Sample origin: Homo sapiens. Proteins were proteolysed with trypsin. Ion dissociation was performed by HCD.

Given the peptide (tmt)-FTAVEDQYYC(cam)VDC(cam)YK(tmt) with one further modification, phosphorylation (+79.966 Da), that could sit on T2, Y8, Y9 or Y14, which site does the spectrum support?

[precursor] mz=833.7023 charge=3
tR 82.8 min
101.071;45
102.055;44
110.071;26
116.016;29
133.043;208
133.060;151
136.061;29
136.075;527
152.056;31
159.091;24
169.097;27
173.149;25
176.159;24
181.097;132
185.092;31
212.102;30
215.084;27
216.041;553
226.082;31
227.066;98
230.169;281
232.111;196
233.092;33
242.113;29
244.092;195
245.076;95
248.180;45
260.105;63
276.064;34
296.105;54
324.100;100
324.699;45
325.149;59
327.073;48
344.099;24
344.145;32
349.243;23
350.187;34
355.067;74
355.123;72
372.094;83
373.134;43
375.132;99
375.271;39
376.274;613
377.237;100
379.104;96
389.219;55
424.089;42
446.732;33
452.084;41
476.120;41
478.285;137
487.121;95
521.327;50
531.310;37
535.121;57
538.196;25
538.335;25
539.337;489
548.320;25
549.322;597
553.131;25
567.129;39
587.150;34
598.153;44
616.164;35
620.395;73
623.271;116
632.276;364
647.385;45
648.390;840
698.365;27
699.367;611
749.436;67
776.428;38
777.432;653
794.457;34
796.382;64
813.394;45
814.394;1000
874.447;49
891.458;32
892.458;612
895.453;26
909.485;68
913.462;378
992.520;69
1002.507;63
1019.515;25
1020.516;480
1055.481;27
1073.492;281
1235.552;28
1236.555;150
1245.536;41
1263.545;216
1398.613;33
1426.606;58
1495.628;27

With the modification on Y8 there is a fit to y7 at 1236.555 and b8 at 1263.545; with it on Y9 there is not. The ion evidence from b4 at 648.390, b5 at 777.432 and b6 at 892.458 matches a modified Y8 and not a modification on T2. Y8 fits y2 at 539.337, y3 at 699.367 and y4 at 814.394; the alternative, Y14, fails to. The site turns out to be Y8: (tmt)-FTAVEDQY(ph)YC(cam)VDC(cam)YK(tmt).

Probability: 0.99
Peak annotations:
814.394,y4
648.390,b4
777.432,b5
376.274,y1
892.458,b6
699.367,y3
549.322,b3
216.041,imm(Y(ph))
136.075,imm(Y)
539.337,y2
1020.516,b7
913.462,y5
230.169,whole tag
1073.492,y6
1263.545,b8
133.043,imm(C(cam))
232.111,internal C(cam)V-CO
244.092,internal DQ
1236.555,y7
478.285,b2
324.100,internal YC(cam)
377.237,b1
375.132,internal C(cam)VD
227.066,internal ED-H2O
487.121,internal DQY(ph)
245.076,internal ED
372.094,internal QY(ph)
620.395,a4
355.123,internal EDQ-H2O
992.520,a7
749.436,a5
796.382,y4-H2O
260.105,internal C(cam)V
1002.507,b7-H2O
1426.606,b9
296.105,internal YC(cam)-CO
521.327,a3
874.447,b6-H2O
101.071,imm(Q)
102.055,imm(E)
373.134,internal EDQ
1245.536,b8-H2O
567.129,internal Y(ph)YC(cam)
531.310,b3-H2O
616.164,internal EDQY(ph)
276.064,internal DC(cam)
350.187,y3++
1398.613,a9
344.145,internal VED
1235.552,a8
1055.481,y6-H2O
895.453,y5-H2O
538.196,internal YC(cam)VD
344.099,internal QY(ph)-CO
349.243,a1